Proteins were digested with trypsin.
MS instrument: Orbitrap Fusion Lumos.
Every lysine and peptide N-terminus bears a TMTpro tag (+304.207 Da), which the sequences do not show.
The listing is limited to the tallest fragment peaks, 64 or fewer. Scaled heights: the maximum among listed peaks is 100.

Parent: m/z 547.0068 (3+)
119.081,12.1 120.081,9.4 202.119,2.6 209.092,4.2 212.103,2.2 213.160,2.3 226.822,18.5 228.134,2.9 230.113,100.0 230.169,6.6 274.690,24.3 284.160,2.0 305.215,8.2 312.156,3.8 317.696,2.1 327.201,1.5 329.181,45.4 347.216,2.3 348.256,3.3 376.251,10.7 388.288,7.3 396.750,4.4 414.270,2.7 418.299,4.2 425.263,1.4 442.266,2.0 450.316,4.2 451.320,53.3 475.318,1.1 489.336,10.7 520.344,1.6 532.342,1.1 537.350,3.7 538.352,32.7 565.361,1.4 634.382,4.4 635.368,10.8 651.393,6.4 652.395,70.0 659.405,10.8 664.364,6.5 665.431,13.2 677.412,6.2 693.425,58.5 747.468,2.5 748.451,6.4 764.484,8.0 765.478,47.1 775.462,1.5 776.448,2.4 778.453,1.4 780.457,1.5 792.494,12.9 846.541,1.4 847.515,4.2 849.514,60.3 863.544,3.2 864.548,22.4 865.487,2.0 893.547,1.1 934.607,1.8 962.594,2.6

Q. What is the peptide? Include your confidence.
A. AIGFVGIEPK (confidence 99%)

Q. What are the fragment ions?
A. 451.32 y1; 274.69 y2(2+); 677.41 y3; 847.52 y5; 376.25 b1; 489.34 b2; 693.43 b4; 792.49 b5; 849.51 b6; 962.59 b7; 659.41 y3-H2O; 348.26 a1; 665.43 a4; 934.61 a7; 120.08 imm. F; 305.22 intact tag

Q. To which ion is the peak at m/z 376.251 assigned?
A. The signal at m/z 376.251 is annotated b1: the first residue (A), charge 1+.

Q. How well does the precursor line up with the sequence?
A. -1.0 ppm, based on a calculated m/z of 547.0073.

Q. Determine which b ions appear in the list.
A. b1, b2, b4, b5, b6 and b7.

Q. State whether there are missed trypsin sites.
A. Missed cleavages: none.